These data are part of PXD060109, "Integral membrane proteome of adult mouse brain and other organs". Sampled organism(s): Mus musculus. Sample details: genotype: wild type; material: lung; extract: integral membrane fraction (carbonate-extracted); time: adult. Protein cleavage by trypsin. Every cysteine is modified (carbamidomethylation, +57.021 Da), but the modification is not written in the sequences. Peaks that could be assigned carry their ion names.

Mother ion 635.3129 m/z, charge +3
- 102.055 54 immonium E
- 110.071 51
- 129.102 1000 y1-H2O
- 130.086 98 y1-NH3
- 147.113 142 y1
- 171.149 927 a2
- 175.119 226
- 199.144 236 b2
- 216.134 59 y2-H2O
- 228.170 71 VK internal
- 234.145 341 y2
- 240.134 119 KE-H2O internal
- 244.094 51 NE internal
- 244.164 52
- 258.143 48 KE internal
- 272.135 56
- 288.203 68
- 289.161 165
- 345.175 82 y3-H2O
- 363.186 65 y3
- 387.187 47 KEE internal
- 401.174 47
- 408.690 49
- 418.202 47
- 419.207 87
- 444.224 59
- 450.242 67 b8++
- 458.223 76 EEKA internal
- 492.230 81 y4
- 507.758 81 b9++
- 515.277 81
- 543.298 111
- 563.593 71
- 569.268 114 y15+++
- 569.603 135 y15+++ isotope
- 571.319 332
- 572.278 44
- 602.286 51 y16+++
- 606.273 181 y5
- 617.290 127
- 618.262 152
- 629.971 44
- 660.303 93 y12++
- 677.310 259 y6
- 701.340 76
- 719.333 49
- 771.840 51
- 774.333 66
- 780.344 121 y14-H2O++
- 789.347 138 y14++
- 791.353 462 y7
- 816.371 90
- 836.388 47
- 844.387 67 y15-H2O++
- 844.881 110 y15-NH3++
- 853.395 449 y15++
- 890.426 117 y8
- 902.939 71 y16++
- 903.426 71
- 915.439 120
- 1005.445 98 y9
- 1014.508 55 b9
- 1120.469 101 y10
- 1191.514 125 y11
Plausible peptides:
- VVKEEKADDVNANEESK | 0.99
Calculated monoisotopic mass: 1902.9171 Da; Matched intensity: 72%; Cleavages seen: 15 of 16; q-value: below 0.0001; From protein: Lymphatic vessel endothelial hyaluronic acid receptor 1 (Lyve1, Q8BHC0); Position in protein: 278-294; Taxon: Mus musculus; Observed mass: 1902.917 Da; Order not fixed by the main ion series: none